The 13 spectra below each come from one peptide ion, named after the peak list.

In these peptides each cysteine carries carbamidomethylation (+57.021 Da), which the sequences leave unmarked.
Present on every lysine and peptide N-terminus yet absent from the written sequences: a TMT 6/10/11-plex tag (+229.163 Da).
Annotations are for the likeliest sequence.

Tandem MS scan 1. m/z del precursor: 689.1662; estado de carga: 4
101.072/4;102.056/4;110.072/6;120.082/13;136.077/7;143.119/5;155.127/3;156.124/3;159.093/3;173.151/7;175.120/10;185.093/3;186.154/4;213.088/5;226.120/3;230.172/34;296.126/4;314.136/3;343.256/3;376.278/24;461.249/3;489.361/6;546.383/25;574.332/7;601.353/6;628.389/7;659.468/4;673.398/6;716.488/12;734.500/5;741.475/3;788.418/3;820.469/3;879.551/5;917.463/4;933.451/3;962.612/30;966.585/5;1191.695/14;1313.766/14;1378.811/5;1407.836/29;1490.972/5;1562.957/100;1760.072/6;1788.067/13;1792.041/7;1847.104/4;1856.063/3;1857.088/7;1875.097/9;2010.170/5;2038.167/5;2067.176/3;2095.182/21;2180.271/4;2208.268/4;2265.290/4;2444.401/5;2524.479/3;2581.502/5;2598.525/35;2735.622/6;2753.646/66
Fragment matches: 101.072 -> immonium Q | 120.082 -> immonium F | 136.077 -> immonium Y | 185.093 -> int(DP-CO) | 213.088 -> int(DP) | 226.120 -> int(PQ) | 230.172 -> whole tag | 376.278 -> y1 | 489.361 -> y2 | 546.383 -> y3 | 601.353 -> int(DAGK) | 659.468 -> y4 | 716.488 -> y5 | 734.500 -> b2 | 879.551 -> y6 | 962.612 -> b4 | 966.585 -> y7 | 1191.695 -> y9 | 1562.957 -> b8 | 1760.072 -> a10 | 1788.067 -> b10 | 1792.041 -> y13 | 1847.104 -> a11 | 1857.088 -> b11-H2O | 1875.097 -> b11 | 2010.170 -> a12 | 2038.167 -> b12 | 2095.182 -> b13 | 2180.271 -> a14 | 2208.268 -> b14 | 2265.290 -> b15 | 2753.646 -> precursor
Call: FKLDAGKDPQSYGIGLK, probability 99%
Formula: C116[13C]16H213N25[15N]4O33; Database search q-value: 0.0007

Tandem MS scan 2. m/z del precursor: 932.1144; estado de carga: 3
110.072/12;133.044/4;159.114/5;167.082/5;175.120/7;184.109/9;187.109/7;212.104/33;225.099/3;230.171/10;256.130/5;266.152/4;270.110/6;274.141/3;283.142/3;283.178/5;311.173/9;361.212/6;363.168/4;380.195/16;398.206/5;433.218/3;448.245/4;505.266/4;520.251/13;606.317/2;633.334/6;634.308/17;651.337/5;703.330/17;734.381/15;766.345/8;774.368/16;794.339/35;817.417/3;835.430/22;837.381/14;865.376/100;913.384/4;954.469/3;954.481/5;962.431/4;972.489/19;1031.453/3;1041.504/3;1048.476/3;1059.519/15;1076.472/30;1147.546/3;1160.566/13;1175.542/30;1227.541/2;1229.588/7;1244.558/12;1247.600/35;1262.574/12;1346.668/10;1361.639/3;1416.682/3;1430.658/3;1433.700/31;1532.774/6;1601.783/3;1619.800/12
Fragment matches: 110.072 -> immonium H | 133.044 -> immonium C(cam) | 159.114 -> int(VS-CO) | 175.120 -> y1 | 184.109 -> int(PN-CO) | 187.109 -> int(VS) | 212.104 -> int(PN) | 225.099 -> int(SH) | 230.171 -> whole tag | 256.130 -> int(SVS-H2O) | 274.141 -> int(SVS) | 283.142 -> int(APN) | 311.173 -> int(PNV) | 361.212 -> b1 | 398.206 -> int(PNVS) | 433.218 -> y5 | 448.245 -> b2 | 505.266 -> b3 | 520.251 -> y6 | 606.317 -> a4 | 633.334 -> y7 | 634.308 -> b4 | 734.381 -> y8 | 766.345 -> a5 | 794.339 -> b5 | 817.417 -> y9-H2O | 835.430 -> y9 | 837.381 -> a6 | 865.376 -> b6 | 954.481 -> y10-H2O | 962.431 -> b7 | 972.489 -> y10 | 1041.504 -> y11-H2O | 1048.476 -> a8 | 1059.519 -> y11 | 1076.472 -> b8 | 1147.546 -> a9 | 1160.566 -> y12 | 1175.542 -> b9 | 1229.588 -> y13-H2O | 1244.558 -> b10-H2O | 1247.600 -> y13 | 1262.574 -> b10 | 1346.668 -> y14 | 1361.639 -> b11 | 1416.682 -> y15-NH3 | 1430.658 -> b12-H2O | 1433.700 -> y15 | 1532.774 -> y16 | 1601.783 -> y17-H2O | 1619.800 -> y17
Call: MSGECAPNVSVSVSTSHTTISGGGSR, probability 99%
Formula: C109[13C]4H189N34[15N]O43S2; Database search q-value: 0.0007

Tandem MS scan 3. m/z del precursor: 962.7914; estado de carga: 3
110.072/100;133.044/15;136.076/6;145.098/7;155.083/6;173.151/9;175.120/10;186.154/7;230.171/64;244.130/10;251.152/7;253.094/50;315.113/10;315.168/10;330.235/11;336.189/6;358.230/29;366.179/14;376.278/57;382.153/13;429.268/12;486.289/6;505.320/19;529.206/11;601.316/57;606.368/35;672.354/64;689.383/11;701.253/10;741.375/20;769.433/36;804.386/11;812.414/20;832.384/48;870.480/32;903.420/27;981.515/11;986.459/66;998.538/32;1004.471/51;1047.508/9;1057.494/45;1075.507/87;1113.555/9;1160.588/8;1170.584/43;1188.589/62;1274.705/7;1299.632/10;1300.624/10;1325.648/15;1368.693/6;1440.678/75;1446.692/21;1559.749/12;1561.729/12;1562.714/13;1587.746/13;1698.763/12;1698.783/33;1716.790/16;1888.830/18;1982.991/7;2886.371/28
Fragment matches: 110.072 -> immonium H | 133.044 -> immonium C(cam) | 136.076 -> immonium Y | 230.171 -> whole tag | 244.130 -> int(ATA) | 251.152 -> int(IH) | 253.094 -> int(HD) | 330.235 -> a1 | 358.230 -> b1 | 366.179 -> int(IHD) | 376.278 -> y1 | 429.268 -> b2 | 486.289 -> b3 | 505.320 -> y2 | 529.206 -> int(HDFE) | 601.316 -> b4 | 606.368 -> y3 | 672.354 -> b5 | 769.433 -> y4 | 804.386 -> a6 | 832.384 -> b6 | 870.480 -> y5 | 903.420 -> b7 | 981.515 -> y6-NH3 | 986.459 -> b8-H2O | 998.538 -> y6 | 1004.471 -> b8 | 1047.508 -> a9 | 1057.494 -> b9-H2O | 1075.507 -> b9 | 1170.584 -> y8 | 1188.589 -> b10 | 1299.632 -> y9 | 1300.624 -> y9 iso1 | 1325.648 -> b11 | 1440.678 -> b12 | 1446.692 -> y10 | 1559.749 -> a13 | 1561.729 -> y11 | 1587.746 -> b13 | 1698.783 -> y12 | 1716.790 -> b14 | 1888.830 -> b16 | 2886.371 -> precursor
Call: QAGDACATAIHDFEGDQTYTEK, probability 99%
Formula: C117[13C]8H190N30[15N]2O44S; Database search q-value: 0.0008

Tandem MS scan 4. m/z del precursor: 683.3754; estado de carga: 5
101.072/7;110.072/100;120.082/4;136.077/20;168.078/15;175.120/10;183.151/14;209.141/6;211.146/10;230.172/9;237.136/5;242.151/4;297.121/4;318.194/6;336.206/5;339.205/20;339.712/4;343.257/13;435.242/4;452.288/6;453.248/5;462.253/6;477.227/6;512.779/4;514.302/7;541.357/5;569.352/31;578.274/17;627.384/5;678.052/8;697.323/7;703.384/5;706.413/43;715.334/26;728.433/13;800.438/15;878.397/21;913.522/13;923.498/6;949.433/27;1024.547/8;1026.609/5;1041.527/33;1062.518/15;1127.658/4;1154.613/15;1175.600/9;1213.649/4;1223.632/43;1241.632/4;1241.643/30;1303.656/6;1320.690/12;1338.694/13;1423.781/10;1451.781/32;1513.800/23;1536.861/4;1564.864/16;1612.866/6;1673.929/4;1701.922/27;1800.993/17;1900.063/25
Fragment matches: 101.072 -> immonium Q | 110.072 -> immonium H | 136.077 -> immonium Y | 175.120 -> y1 | 183.151 -> int(PI-CO) | 209.141 -> int(HV-CO) | 211.146 -> int(PI) | 230.172 -> whole tag | 237.136 -> int(HV) | 242.151 -> int(LQ) | 336.206 -> int(HVV) | 339.205 -> int(PLQ) | 343.257 -> b1 | 435.242 -> b5++ | 452.288 -> int(PLQL) | 477.227 -> y4 | 541.357 -> a3 | 569.352 -> b3 | 578.274 -> y5 | 697.323 -> y6-H2O | 706.413 -> b4 | 715.334 -> y6 | 878.397 -> y7 | 949.433 -> y8 | 1041.527 -> b7 | 1062.518 -> y9 | 1154.613 -> b8 | 1175.600 -> y10 | 1213.649 -> a9 | 1223.632 -> b9-H2O | 1241.632 -> b9 | 1303.656 -> y11 | 1320.690 -> b10-H2O | 1338.694 -> b10 | 1423.781 -> a11 | 1451.781 -> b11 | 1513.800 -> y13 | 1536.861 -> a12 | 1564.864 -> b12 | 1612.866 -> y14 | 1673.929 -> a13 | 1701.922 -> b13 | 1800.993 -> b14 | 1900.063 -> b15
Call: LPEHYGDLSPILHVVPLQLLAYHTACAR, probability 99%
Formula: C154[13C]4H247N40[15N]O41S; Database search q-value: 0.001

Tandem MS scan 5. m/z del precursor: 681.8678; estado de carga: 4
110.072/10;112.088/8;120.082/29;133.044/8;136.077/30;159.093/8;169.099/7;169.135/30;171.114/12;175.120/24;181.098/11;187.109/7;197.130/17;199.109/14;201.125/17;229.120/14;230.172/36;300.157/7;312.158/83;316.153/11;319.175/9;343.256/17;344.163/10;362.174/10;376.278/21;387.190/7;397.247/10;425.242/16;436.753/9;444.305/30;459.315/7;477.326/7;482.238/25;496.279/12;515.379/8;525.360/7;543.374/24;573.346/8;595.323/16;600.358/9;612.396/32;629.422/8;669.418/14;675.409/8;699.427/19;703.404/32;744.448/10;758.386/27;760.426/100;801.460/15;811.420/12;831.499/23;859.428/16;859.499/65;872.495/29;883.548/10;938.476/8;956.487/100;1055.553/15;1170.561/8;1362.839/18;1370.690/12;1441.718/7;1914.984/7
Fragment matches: 112.088 -> immonium R-NH3 | 133.044 -> immonium C(cam) | 136.077 -> immonium Y | 169.135 -> int(VP-CO) | 171.114 -> int(PT-CO) | 175.120 -> y1 | 181.098 -> int(PT-H2O) | 197.130 -> int(VP) | 199.109 -> int(PT) | 201.125 -> int(TV) | 229.120 -> int(DL) | 230.172 -> whole tag | 300.157 -> int(DLA) | 312.158 -> int(PVD) | 316.153 -> int(SID) | 319.175 -> y3 | 343.256 -> b1 | 344.163 -> int(PTY-H2O) | 362.174 -> int(PTY) | 387.190 -> int(DLAS) | 425.242 -> int(PVDL) | 444.305 -> b2 | 482.238 -> y4 | 496.279 -> int(PVDLA) | 515.379 -> a3 | 525.360 -> b3-H2O | 543.374 -> b3 | 595.323 -> y5 | 675.409 -> a4 | 703.404 -> b4 | 758.386 -> y6 | 760.426 -> b5 | 831.499 -> a6 | 859.428 -> y7 | 859.499 -> b6 | 938.476 -> y8-H2O | 956.487 -> y8 | 1055.553 -> y9 | 1370.690 -> y12
Call: LTVCGVPVDLASIDVPTYIYGSR, probability 99%
Formula: C120[13C]4H199N28[15N]O37S; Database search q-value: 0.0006

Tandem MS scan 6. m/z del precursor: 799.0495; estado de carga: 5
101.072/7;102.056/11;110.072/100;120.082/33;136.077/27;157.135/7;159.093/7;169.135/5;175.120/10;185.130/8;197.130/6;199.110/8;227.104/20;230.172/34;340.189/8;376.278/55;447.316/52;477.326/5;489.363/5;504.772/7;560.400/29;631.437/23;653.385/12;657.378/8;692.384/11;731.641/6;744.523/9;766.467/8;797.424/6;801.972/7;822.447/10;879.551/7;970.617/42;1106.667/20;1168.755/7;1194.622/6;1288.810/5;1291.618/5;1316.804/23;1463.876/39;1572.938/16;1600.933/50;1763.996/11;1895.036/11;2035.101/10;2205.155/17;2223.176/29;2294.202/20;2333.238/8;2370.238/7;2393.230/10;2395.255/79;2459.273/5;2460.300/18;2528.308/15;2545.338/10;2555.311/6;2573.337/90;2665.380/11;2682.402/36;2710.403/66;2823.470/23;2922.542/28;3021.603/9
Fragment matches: 102.056 -> immonium E | 110.072 -> immonium H | 120.082 -> immonium F | 136.077 -> immonium Y | 157.135 -> int(IA-CO) | 169.135 -> int(VP-CO) | 185.130 -> int(IA) | 197.130 -> int(VP) | 199.110 -> int(PE-CO) | 227.104 -> int(PE) | 230.172 -> whole tag | 340.189 -> int(PEI) | 376.278 -> y1 | 447.316 -> y2 | 560.400 -> y3 | 631.437 -> y4 | 692.384 -> b4 | 744.523 -> y5 | 970.617 -> y7 | 1106.667 -> b6 | 1168.755 -> y9 | 1194.622 -> b17++ | 1288.810 -> a8 | 1316.804 -> b8 | 1463.876 -> b9 | 1572.938 -> a10 | 1600.933 -> b10 | 1763.996 -> b11 | 1895.036 -> b12 | 2035.101 -> b14-H2O | 2223.176 -> b16-H2O | 2370.238 -> b17-H2O | 2459.273 -> b18 | 2545.338 -> a19 | 2555.311 -> b19-H2O | 2573.337 -> b19 | 2682.402 -> a20 | 2710.403 -> b20 | 2823.470 -> b21 | 2922.542 -> b22 | 3021.603 -> b23
Call: FSIDGKPIFHYMGTSTFANHIVVPEIALAK, probability 99%
Formula: C179[13C]12H295N40[15N]3O47S; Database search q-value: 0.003

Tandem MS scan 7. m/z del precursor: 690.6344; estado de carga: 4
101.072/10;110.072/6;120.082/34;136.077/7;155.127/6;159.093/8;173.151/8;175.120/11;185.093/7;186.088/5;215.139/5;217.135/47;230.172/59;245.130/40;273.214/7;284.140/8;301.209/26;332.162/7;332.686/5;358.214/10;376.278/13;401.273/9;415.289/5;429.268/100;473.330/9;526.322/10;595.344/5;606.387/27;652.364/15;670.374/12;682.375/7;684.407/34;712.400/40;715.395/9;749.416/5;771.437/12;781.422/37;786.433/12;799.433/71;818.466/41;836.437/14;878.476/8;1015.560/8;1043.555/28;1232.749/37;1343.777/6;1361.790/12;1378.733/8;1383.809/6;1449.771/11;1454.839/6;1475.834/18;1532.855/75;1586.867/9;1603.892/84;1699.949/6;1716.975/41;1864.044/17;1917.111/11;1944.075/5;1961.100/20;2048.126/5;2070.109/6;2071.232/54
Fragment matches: 101.072 -> immonium Q | 120.082 -> immonium F | 159.093 -> immonium W | 185.093 -> int(SP) | 217.135 -> int(PF-CO) | 230.172 -> whole tag | 245.130 -> int(PF) | 273.214 -> a1 | 284.140 -> int(PW) | 301.209 -> b1 | 332.162 -> int(SPF) | 358.214 -> int(PFI) | 401.273 -> a2 | 415.289 -> int(GK) | 429.268 -> b2 | 526.322 -> b3 | 606.387 -> y3 | 684.407 -> a4 | 712.400 -> b4 | 771.437 -> a5 | 781.422 -> b5-H2O | 799.433 -> b5 | 818.466 -> y5 | 878.476 -> b6-H2O | 1015.560 -> y15-H2O++ | 1043.555 -> b7 | 1232.749 -> y7 | 1343.777 -> y8-H2O | 1361.790 -> y8 | 1475.834 -> y9 | 1532.855 -> y10 | 1586.867 -> y11-NH3 | 1603.892 -> y11 | 1699.949 -> y12-NH3 | 1716.975 -> y12 | 1864.044 -> y13 | 1944.075 -> y14-NH3 | 1961.100 -> y14 | 2048.126 -> y15
Call: AQPWSPFIAGNEGKPDKVM, probability 99%
Formula: C118[13C]12H202N27[15N]3O33S; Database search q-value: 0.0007

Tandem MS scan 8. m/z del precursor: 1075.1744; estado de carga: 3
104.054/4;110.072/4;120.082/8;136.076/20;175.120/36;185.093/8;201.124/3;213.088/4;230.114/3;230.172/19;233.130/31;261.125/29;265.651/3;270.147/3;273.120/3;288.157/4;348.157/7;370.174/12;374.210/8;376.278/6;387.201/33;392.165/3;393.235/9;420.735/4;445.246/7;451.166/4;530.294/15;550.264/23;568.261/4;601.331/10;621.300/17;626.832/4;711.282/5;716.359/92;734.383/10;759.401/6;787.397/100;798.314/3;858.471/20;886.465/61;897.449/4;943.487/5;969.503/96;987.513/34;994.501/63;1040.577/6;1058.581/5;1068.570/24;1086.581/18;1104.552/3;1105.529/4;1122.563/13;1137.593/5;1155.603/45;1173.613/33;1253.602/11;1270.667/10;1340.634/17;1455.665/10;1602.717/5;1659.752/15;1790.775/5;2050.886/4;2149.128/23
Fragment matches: 104.054 -> immonium M | 110.072 -> immonium H | 120.082 -> immonium F | 136.076 -> immonium Y | 175.120 -> y1 | 185.093 -> int(SP) | 201.124 -> int(VT) | 213.088 -> int(PD) | 230.172 -> whole tag | 233.130 -> int(PY-CO) | 261.125 -> int(PY) | 265.651 -> b2++ | 270.147 -> int(TVS-H2O) | 273.120 -> y2-NH3 | 288.157 -> int(TVS) | 348.157 -> int(SPY) | 370.174 -> y3-NH3 | 374.210 -> int(PYL) | 387.201 -> y3 | 392.165 -> int(PYM) | 393.235 -> b1 | 445.246 -> int(PYLA) | 451.166 -> int(MGFD) | 530.294 -> b2 | 550.264 -> y4 | 601.331 -> b3 | 621.300 -> y5 | 626.832 -> b10-H2O++ | 711.282 -> int(PYMGFD) | 716.359 -> b4 | 734.383 -> y6 | 759.401 -> a5 | 787.397 -> b5 | 858.471 -> a6 | 886.465 -> b6 | 897.449 -> y7 | 969.503 -> b7-H2O | 987.513 -> b7 | 994.501 -> y8 | 1058.581 -> a8 | 1068.570 -> b8-H2O | 1086.581 -> b8 | 1104.552 -> y9-H2O | 1105.529 -> y9-NH3 | 1122.563 -> y9 | 1155.603 -> b9-H2O | 1173.613 -> b9 | 1253.602 -> y10 | 1270.667 -> b10 | 1340.634 -> y11 | 1455.665 -> y12 | 1602.717 -> y13 | 1659.752 -> y14
Call: YHADAVTVSPYMGFDSMQPYLAYPDR, probability 99%
Formula: C144[13C]4H212N33[15N]O43S2; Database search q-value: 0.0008

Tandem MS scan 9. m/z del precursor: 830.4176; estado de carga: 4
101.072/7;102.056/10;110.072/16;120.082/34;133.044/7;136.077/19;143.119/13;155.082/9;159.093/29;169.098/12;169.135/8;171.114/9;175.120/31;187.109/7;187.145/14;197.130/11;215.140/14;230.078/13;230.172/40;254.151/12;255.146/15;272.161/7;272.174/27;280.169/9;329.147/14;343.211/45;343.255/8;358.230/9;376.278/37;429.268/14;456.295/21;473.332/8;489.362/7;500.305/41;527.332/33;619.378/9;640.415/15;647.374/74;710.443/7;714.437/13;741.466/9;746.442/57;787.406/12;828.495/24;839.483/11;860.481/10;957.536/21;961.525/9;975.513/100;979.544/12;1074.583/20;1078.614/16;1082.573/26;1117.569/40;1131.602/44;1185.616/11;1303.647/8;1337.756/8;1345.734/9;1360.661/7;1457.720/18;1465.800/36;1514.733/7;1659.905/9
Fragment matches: 101.072 -> immonium Q | 102.056 -> immonium E | 120.082 -> immonium F | 133.044 -> immonium C(cam) | 143.119 -> int(GI-CO) | 155.082 -> int(GP) | 159.093 -> immonium W | 169.098 -> int(AP) | 171.114 -> int(GI) | 175.120 -> y1 | 187.145 -> int(IT-CO) | 197.130 -> int(IT-H2O) | 215.140 -> int(IT) | 230.078 -> int(ND) | 230.172 -> whole tag | 254.151 -> int(GIT-H2O) | 255.146 -> y2-NH3 | 272.161 -> int(GIT) | 272.174 -> y2 | 329.147 -> int(VND) | 343.211 -> y3 | 358.230 -> b1 | 429.268 -> b2 | 456.295 -> y4 | 500.305 -> b3 | 527.332 -> y5 | 619.378 -> a4 | 640.415 -> y6 | 647.374 -> b4 | 741.466 -> y7 | 746.442 -> b5 | 828.495 -> y8 | 860.481 -> b6 | 957.536 -> y9 | 975.513 -> b7 | 1074.583 -> b8 | 1117.569 -> y10 | 1131.602 -> b9 | 1303.647 -> y11 | 1345.734 -> b11 | 1360.661 -> y12 | 1457.720 -> y13 | 1514.733 -> y14
Call: QAAFVNDVGITLADCGPGWCESTLAIAPR, probability 99%
Formula: C142[13C]4H229N38[15N]O45S2; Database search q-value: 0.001

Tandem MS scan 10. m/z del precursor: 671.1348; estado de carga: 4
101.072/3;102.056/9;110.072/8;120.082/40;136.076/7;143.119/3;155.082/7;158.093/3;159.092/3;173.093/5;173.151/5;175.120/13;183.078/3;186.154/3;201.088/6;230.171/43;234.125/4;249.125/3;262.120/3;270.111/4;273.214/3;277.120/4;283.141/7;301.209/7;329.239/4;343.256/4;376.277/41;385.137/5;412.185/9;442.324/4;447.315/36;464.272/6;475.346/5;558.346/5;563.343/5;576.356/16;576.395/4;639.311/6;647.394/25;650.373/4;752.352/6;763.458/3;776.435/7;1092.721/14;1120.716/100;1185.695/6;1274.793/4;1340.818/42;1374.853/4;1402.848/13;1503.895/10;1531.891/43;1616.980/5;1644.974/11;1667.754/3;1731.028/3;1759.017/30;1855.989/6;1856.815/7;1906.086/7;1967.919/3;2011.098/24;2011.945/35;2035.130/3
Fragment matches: 101.072 -> immonium Q | 102.056 -> immonium E | 120.082 -> immonium F | 136.076 -> immonium Y | 155.082 -> int(PG) | 173.093 -> int(EA-CO) | 183.078 -> int(EA-H2O) | 201.088 -> int(EA) | 230.171 -> whole tag | 234.125 -> int(NF-CO) | 249.125 -> int(FE-CO) | 262.120 -> int(NF) | 273.214 -> a1 | 277.120 -> int(FE) | 283.141 -> int(PGQ) | 301.209 -> b1 | 376.277 -> y1 | 412.185 -> int(PGQE) | 447.315 -> y2 | 464.272 -> b2 | 558.346 -> y3-H2O | 563.343 -> b3 | 576.356 -> y3 | 639.311 -> int(PGQEIN) | 647.394 -> y4 | 650.373 -> b4 | 763.458 -> b5 | 776.435 -> y5 | 1092.721 -> a6 | 1120.716 -> b6 | 1274.793 -> b8 | 1374.853 -> a9 | 1402.848 -> b9 | 1503.895 -> a10 | 1531.891 -> b10 | 1616.980 -> a11 | 1644.974 -> b11 | 1731.028 -> a12 | 1759.017 -> b12 | 1906.086 -> b13 | 2035.130 -> b14
Call: AYVSLKPGQEINFEAEAK, probability 99%
Formula: C114[13C]12H200N25[15N]3O35; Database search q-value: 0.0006

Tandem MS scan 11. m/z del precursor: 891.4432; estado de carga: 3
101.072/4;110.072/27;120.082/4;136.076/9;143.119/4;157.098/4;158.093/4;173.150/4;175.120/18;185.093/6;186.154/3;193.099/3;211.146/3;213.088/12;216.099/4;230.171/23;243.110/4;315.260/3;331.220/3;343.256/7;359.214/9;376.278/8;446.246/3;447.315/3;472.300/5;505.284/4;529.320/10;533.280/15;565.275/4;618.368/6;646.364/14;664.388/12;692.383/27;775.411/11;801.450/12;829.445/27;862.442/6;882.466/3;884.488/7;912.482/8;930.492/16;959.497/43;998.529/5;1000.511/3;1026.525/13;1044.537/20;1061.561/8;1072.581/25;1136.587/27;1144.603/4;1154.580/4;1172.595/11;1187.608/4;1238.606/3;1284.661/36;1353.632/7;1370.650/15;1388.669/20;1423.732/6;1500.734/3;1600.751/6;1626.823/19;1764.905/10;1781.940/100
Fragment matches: 101.072 -> immonium Q | 110.072 -> immonium H | 120.082 -> immonium F | 136.076 -> immonium Y | 157.098 -> int(PS-CO) | 158.093 -> y1-NH3 | 175.120 -> y1 | 185.093 -> int(PS) | 211.146 -> int(LP) | 213.088 -> int(DP) | 216.099 -> int(TN) | 230.171 -> whole tag | 243.110 -> int(NQ) | 315.260 -> a1 | 343.256 -> b1 | 472.300 -> b2 | 529.320 -> b3 | 565.275 -> y4 | 664.388 -> a4 | 692.383 -> b4 | 775.411 -> y6 | 801.450 -> a5 | 829.445 -> b5 | 862.442 -> y7 | 912.482 -> b6-H2O | 930.492 -> b6 | 959.497 -> y8 | 1026.525 -> b7-H2O | 1044.537 -> b7 | 1072.581 -> y9 | 1144.603 -> a8 | 1154.580 -> b8-H2O | 1172.595 -> b8 | 1187.608 -> y10 | 1284.661 -> y11 | 1370.650 -> b10-H2O | 1388.669 -> b10 | 1500.734 -> y13 | 1600.751 -> b12
Call: IEGYHTNQTDPDLPSPLFNER, probability 99%
Formula: C115[13C]4H179N30[15N]O39; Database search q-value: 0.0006

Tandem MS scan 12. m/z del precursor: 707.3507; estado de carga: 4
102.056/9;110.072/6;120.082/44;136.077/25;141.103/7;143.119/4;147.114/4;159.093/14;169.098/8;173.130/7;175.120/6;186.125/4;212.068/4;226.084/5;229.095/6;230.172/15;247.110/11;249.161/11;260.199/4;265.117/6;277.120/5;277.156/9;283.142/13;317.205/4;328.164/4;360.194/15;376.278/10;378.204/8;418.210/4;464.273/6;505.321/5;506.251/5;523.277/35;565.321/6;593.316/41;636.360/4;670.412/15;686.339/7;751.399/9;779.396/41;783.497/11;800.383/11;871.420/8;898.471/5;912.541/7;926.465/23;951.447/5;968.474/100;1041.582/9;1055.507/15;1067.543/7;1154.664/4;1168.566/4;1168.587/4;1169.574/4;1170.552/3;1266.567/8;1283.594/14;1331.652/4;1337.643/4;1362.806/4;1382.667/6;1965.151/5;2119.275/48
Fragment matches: 102.056 -> immonium E | 110.072 -> immonium H | 120.082 -> immonium F | 136.077 -> immonium Y | 141.103 -> int(PA-CO) | 159.093 -> immonium W | 169.098 -> int(PA) | 175.120 -> y1 | 229.095 -> int(NN) | 230.172 -> whole tag | 247.110 -> int(YT-H2O) | 249.161 -> int(IY-CO) | 265.117 -> int(YT) | 277.120 -> int(FE) | 277.156 -> int(IY) | 283.142 -> int(PAN) | 317.205 -> b1 | 328.164 -> int(NNV) | 360.194 -> int(IYT-H2O) | 378.204 -> int(IYT) | 464.273 -> b2 | 506.251 -> y5-NH3 | 523.277 -> y5 | 565.321 -> a3 | 593.316 -> b3 | 686.339 -> y6 | 751.399 -> a4 | 779.396 -> b4 | 800.383 -> y7 | 871.420 -> y8 | 898.471 -> a5 | 926.465 -> b5 | 951.447 -> y9-NH3 | 968.474 -> y9 | 1055.507 -> b6 | 1067.543 -> y10 | 1168.587 -> y11 | 1266.567 -> b8-NH3 | 1283.594 -> b8 | 1331.652 -> y12 | 1382.667 -> b9
Call: SFEWFENNVIYTVPANYPGHGR, probability 99%
Formula: C129[13C]4H185N32[15N]O36; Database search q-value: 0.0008

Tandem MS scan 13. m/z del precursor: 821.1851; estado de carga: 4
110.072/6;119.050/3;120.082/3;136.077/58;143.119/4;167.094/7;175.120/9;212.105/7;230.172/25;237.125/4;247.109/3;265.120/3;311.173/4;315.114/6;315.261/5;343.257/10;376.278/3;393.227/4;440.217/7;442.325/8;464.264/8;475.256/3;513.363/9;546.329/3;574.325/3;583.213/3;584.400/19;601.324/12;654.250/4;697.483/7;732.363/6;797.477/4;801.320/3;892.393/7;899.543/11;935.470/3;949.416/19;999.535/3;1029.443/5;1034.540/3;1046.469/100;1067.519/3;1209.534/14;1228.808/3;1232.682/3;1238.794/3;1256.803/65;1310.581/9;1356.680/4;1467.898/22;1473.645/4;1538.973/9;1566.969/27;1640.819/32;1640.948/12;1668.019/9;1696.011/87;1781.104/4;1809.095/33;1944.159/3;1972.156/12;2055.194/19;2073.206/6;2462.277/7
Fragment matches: 110.072 -> immonium H | 120.082 -> immonium F | 136.077 -> immonium Y | 175.120 -> y1 | 212.105 -> int(PN) | 230.172 -> whole tag | 237.125 -> int(YT-CO) | 247.109 -> int(YT-H2O) | 265.120 -> int(YT) | 311.173 -> int(PNV) | 315.114 -> int(PGC) | 315.261 -> a1 | 343.257 -> b1 | 393.227 -> y3 | 440.217 -> int(PNVE) | 442.325 -> b2 | 464.264 -> y4 | 513.363 -> b3 | 583.213 -> int(PGCMH) | 584.400 -> b4 | 601.324 -> y5 | 654.250 -> int(PGCMHA) | 697.483 -> b5 | 732.363 -> y6 | 892.393 -> y7 | 899.543 -> b7 | 949.416 -> y8 | 1029.443 -> y9-NH3 | 1046.469 -> y9 | 1209.534 -> y10 | 1228.808 -> a8 | 1238.794 -> b8-H2O | 1256.803 -> b8 | 1310.581 -> y11 | 1467.898 -> b10 | 1473.645 -> y12 | 1538.973 -> a11 | 1566.969 -> b11 | 1668.019 -> a12 | 1696.011 -> b12 | 1781.104 -> a13 | 1809.095 -> b13 | 1944.159 -> a14 | 1972.156 -> b14 | 2055.194 -> b15-H2O | 2073.206 -> b15
Call: IVAALSDKPNVEIYTYPGCMHAFAR, probability 99%
Formula: C143[13C]8H235N35[15N]2O40S2; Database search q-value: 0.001

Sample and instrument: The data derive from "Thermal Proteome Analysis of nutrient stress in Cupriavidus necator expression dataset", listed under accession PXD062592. The sample was sourced from Cupriavidus necator H16. Digestion protease: trypsin. Measured on Q Exactive. These are deconvoluted peaks, so an ion of higher charge, the precursor included, can appear at its 1+ m/z.